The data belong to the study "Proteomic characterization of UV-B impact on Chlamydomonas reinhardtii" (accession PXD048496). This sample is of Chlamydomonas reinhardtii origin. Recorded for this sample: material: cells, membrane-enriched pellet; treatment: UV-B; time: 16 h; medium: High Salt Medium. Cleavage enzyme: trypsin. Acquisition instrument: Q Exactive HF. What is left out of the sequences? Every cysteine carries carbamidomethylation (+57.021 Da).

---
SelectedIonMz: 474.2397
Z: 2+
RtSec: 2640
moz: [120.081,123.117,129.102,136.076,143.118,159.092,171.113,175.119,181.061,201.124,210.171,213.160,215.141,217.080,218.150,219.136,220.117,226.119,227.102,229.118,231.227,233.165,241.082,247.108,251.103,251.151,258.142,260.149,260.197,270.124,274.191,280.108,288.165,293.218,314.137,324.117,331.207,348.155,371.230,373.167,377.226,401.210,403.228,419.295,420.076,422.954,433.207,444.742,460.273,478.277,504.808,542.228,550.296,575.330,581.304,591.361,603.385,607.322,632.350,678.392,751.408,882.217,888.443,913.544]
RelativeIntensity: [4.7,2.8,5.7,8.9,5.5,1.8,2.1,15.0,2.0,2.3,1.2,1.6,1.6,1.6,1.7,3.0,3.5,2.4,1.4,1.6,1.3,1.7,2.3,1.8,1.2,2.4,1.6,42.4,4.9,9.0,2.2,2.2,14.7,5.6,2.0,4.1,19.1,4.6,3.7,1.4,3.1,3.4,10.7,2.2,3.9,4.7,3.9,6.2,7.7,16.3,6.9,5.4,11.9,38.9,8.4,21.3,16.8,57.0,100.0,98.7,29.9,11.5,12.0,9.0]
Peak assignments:
175.119 y1 +R
274.191 y2 +V
331.207 y3 +G
478.277 y4 +F
575.330 y5 +P
288.165 y5(2+)
632.350 y6 +G
401.210 y7-NH3(2+)
120.081 imm(F)
159.092 imm(W)
Interpretation: EWGPFGVR, 99%
Modified residues: none
Calculated mass: 946.4661 Da
Mass error: -1.3 ppm
Share of listed intensity explained: 31%
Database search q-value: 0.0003
From protein: Uncharacterized protein (CHLRE_03g213313v5, A8JBX4)
Residues: 226-233
Species: Chlamydomonas reinhardtii
Neutral mass: 946.465 Da
Residues whose order the peaks leave open: E1-W2